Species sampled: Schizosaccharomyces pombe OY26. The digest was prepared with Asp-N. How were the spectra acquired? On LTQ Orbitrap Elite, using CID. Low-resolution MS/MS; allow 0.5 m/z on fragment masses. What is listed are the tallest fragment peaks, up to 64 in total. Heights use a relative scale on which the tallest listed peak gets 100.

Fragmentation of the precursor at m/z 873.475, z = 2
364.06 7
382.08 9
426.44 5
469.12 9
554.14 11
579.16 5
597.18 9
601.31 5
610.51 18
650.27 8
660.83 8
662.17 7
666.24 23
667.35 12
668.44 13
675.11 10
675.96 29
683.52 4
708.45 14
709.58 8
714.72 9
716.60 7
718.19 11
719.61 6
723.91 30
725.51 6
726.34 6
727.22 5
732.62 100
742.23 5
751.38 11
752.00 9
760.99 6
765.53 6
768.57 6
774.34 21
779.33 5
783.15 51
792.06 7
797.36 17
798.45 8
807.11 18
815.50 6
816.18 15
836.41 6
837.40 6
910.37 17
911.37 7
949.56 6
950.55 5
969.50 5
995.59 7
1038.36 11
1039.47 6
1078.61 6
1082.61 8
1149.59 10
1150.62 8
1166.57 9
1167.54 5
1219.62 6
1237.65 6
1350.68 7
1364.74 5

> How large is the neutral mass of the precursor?
In daltons, 1744.935, from (m/z − 1.00728) × 2.

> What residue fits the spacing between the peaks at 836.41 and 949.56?
A residue mass of 113.08, that of leucine or isoleucine (L/I), matches the observed gap of 113.15.

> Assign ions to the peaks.
y6 = 708.45; y7 = 836.41; y8 = 949.56; y9 = 1078.61; y10 = 1149.59; y12 = 1364.74; y13^2+ = 751.38; y14^2+ = 816.18; b3 = 382.08; b4 = 469.12; b5 = 597.18; b6 = 668.44; b7 = 797.36; b8 = 910.37; b9 = 1038.36; b10 = 1166.57; b11 = 1237.65; b12 = 1350.68; b12^2+ = 675.96; b13^2+ = 732.62; b14^2+ = 783.15; y14-18^2+ = 807.11; b3-18 = 364.06; b5-18 = 579.16; b6-18 = 650.27; b7-18 = 779.33; b11-18 = 1219.62; y6 M+1 = 709.58; b7 M+1 = 798.45; b8 M+1 = 911.37; b9 M+1 = 1039.47; y10 M+1 = 1150.62; b10 M+1 = 1167.54

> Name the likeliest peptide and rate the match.
DEHSKAELKKALITY
Assignment confidence: 0.99

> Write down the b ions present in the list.
b3, b4, b5, b6, b7, b8, b9, b10, b11, b12, b13 and b14.